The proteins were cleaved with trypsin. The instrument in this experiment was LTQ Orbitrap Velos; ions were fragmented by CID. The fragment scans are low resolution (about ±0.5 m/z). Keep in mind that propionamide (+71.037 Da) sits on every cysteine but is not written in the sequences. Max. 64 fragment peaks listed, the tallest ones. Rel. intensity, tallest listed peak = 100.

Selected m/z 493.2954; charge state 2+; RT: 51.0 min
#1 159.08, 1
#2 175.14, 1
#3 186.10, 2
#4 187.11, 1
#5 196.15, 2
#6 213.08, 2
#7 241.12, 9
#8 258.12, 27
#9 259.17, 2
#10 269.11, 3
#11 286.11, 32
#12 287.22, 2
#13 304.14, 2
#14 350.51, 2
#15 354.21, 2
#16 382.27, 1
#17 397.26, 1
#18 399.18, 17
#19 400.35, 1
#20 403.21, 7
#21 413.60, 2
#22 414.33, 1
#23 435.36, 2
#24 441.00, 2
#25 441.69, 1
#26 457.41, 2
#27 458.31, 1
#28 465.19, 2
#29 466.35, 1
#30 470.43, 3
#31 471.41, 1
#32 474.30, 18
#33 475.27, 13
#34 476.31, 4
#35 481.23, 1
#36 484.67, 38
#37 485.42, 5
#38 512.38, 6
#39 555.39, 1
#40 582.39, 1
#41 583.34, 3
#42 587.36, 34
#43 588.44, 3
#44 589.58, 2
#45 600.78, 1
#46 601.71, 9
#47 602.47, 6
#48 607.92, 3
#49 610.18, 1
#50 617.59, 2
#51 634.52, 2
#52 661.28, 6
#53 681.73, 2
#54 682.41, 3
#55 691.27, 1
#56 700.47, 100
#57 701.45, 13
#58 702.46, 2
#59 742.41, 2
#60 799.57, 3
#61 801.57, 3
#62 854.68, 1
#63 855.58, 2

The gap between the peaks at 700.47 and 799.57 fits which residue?
The observed gap, 99.10, agrees with the residue mass of valine (V), 99.07.

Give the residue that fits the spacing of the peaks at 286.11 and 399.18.
A residue mass of 113.08, that of leucine or isoleucine (L/I), matches the observed gap of 113.07.

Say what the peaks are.
y2 = 304.14; y3 = 403.21; y4 = 474.30; y5 = 587.36; y6 = 700.47; y7 = 799.57; b2 = 286.11; b3 = 399.18; b4 = 512.38; b5 = 583.34; b2-17 = 269.11; a2 = 258.12; p-18(2+) = 484.67; b3+i = 400.35; y5+i = 588.44; y6+i = 701.45

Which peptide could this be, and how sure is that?
WVIIAVER (99%)

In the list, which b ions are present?
b2, b3, b4 and b5.

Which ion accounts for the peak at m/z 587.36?
At m/z 587.36 the ion is y5, which denotes the last 5 residues (IAVER), charge 1+.

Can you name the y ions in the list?
y2, y3, y4, y5, y6 and y7.

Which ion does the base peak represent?
Ion y6 is the peak at m/z 700.47: the last 6 residues (IIAVER), charge 1+.